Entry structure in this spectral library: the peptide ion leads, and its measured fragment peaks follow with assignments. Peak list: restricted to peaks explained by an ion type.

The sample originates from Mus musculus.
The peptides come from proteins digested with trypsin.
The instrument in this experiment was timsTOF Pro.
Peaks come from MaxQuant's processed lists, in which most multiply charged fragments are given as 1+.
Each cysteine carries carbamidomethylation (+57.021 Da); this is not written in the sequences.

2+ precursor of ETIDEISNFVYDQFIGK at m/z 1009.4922
326.169 268 b3-H2O+
459.206 194 b4+
464.289 253 y4+
575.321 256 y5-NH3+
588.242 241 b5+
592.347 652 y5+
707.379 200 y6+
870.429 798 y7+
1031.456 415 b9-H2O+
1116.564 587 y9+
1317.650 999 y11+
Confidence: 99%

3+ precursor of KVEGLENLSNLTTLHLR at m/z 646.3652
425.261 74 y3+
476.757 45 b9-H2O++
527.318 126 b5+
538.344 225 y4+
599.322 62 b11++
639.393 690 y5+
656.360 235 b6+
705.889 61 y12++
723.414 43 y6-NH3+
740.442 999 y6+
753.379 129 b7-NH3+
770.403 841 b7+
853.529 263 y7+
950.546 63 y8-NH3+
952.516 159 b9-H2O+
967.573 449 y8+
970.522 161 b9+
1054.602 249 y9+
1066.550 70 b10-H2O+
1067.548 97 b10-NH3+
1084.565 349 b10+
1197.645 48 b11+
1381.729 55 b13-H2O+
1937.076 512 precursor+
Confidence: 99%